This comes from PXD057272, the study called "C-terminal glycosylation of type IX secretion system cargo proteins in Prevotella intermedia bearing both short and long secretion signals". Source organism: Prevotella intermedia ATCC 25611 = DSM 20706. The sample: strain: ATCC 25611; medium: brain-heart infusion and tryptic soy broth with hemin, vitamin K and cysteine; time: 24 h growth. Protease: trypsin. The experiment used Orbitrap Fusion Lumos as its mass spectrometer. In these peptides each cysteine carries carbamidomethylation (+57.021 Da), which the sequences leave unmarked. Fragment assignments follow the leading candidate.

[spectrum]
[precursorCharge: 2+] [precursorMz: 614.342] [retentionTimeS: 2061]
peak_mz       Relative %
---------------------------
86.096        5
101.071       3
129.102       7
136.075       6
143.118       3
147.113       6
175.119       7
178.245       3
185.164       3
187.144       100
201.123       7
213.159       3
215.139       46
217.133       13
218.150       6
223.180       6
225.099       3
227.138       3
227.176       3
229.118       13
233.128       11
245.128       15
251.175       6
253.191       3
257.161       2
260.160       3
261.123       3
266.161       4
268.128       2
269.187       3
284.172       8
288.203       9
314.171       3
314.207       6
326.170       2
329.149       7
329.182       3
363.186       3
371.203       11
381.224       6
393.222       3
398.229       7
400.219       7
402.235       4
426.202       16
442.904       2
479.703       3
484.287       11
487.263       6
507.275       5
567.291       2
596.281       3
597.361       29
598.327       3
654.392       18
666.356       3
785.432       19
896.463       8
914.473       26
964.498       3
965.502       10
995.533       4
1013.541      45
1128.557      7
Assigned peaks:
y1: 147.113
y2: 284.172
y3: 371.203
y4: 484.287
y6: 654.392
y7: 785.432
y7(2+): 393.222
y8: 914.473
y9: 1013.541
y9(2+): 507.275
b2: 215.139
b3: 314.207
y1-H2O: 129.102
y2-H2O: 266.161
y8-H2O: 896.463
y9-H2O: 995.533
a2: 187.144
int IV-CO: 185.164
int LS: 201.123
int IV: 213.159
int SH: 225.099
int IL: 227.176
int VE: 229.118
immonium L/I: 86.096
Call: TIVEMGILSHK, high
PTMs: none
Share of listed intensity explained: 61%
Bonds covered: 8 of 10
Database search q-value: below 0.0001
Source protein: Phenylalanine--tRNA ligase beta subunit (pheT, A0A2A6EHW7)
Measured neutral mass: 1226.669 Da